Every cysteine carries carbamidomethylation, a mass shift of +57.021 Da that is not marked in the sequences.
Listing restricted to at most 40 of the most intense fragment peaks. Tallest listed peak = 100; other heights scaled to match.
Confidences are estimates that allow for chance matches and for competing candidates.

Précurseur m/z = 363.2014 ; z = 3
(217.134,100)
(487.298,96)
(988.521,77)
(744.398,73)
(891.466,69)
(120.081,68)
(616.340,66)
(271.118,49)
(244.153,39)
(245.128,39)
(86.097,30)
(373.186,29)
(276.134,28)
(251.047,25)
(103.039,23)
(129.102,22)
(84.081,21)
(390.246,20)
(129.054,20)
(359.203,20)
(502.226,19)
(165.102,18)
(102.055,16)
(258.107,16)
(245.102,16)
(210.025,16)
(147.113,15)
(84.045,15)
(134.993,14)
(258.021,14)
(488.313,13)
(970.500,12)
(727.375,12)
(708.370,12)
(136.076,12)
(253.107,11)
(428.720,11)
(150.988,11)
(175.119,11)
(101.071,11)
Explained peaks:
147.11,y1+
390.25,y3+
487.30,y4+
244.15,y4++
616.34,y5+
744.40,y6+
891.47,y7+
988.52,y8+
129.10,y1-H2O+
727.38,y6-NH3+
970.50,y8-H2O+
217.13,PF-CO internal
245.13,PF internal
258.11,QE internal
276.13,FQ internal
373.19,PFQ internal
502.23,PFQE internal
84.05,imm E-H2O
84.08,imm K-NH3
101.07,imm Q
102.06,imm E
120.08,imm F
Candidates, best first:
1. VPFQEPSRK, probability 99%
Elemental formula: C49H78N14O14; Precursor error: +0.2 ppm; Explained intensity: 73%; Backbone bonds with an ion: 7 of 8; From protein: Uncharacterized protein YGR130C (YGR130C, P53278); Protein positions: 362-370; Species: Saccharomyces cerevisiae; Neutral mass: 1086.582 Da

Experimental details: The study's record names Chlamydomonas reinhardtii and Saccharomyces cerevisiae. Recorded for this sample: material: cell lysate; medium: full medium with 2% glucose; extract: GFP-Trap co-immunoprecipitation, on-bead tryptic digest. Digestion was done with trypsin. Spectra were acquired on Q Exactive HF. Processing: isotope clusters collapsed and converted to charge 1; other peaks left as measured.